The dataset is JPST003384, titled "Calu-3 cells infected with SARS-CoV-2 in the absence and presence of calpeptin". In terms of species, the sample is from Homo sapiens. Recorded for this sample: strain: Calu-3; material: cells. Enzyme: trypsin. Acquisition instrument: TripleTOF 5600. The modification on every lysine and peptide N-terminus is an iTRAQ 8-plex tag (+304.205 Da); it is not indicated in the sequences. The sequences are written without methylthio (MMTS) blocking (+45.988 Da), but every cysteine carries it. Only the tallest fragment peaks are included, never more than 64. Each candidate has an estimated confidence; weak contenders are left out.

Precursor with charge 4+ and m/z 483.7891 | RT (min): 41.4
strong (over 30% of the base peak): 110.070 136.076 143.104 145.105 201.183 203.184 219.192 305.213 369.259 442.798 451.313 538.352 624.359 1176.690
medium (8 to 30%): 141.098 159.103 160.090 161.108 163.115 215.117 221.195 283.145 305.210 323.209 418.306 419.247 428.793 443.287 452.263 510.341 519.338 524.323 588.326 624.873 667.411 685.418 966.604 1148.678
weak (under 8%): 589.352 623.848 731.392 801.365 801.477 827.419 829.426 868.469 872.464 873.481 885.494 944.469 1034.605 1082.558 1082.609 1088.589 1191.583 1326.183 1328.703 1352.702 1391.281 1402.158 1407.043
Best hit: KFYEAFSK
ID confidence: high, 99%
PTMs: only the fixed ones | Molecular formula: C71[13C]21H142N19[15N]3O22 | Precursor error: -0.6 ppm | Cleavages seen: 7 of 7 | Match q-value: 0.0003 | Taxon: Homo sapiens
What each peak is: immonium Y (136.08), whole tag (305.21), b1^2+ (369.26), b2^2+ (442.80), y1 (451.31), b3^2+ (524.32), y2 (538.35), b5^2+ (624.36), y3-H2O (667.41), y3 (685.42), y5-NH3 (868.47), y5 (885.49), b4 (1176.69)